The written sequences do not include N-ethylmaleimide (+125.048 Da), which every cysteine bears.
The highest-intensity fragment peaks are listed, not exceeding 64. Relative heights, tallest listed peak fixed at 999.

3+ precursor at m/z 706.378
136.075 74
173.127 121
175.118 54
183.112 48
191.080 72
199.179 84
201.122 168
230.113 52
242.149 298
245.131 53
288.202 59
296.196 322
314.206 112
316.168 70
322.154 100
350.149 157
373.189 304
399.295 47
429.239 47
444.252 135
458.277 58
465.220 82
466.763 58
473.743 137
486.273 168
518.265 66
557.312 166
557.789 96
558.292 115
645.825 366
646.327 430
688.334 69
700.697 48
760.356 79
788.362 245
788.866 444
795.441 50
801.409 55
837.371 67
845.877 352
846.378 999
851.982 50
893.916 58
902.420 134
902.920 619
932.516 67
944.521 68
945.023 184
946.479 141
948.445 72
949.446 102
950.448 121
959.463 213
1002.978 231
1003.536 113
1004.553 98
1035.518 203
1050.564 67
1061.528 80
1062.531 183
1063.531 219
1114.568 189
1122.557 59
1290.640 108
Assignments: 175.118 y1; 288.202 y2; 946.479 y7; 473.743 y7^2+; 1114.568 y9; 557.789 y9^2+; 932.516 b10; 466.763 b10^2+; 801.409 b16^2+; 646.327 y5-17; 1050.564 y9-64; 700.697 precursor-17^3+; 558.292 y9^2+ iso1
Leading candidate: KPAAPAPVAEAPAPWM[+15.9949]IDLR [highly likely, 90%]
Elemental formula: C97H153N25O26S | Matched intensity: 15% | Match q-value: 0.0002 | Species: Rhodotorula toruloides | Stretches of unproven order: K1-E10, P12-A13, P14-M16, I17-D18
Likely also present: ISLLDGCPASPHLEDTPAR (3+, m/z 706.35): 201.122 b2; 314.206 b3; 444.252 y4; 1035.518 y9; 1122.557 y10; 1290.640 y12

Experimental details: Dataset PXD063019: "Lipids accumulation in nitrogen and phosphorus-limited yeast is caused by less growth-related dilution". Species in the dataset: Yarrowia lipolytica and Rhodotorula toruloides. Digestion: trypsin. Dissociation method: HCD.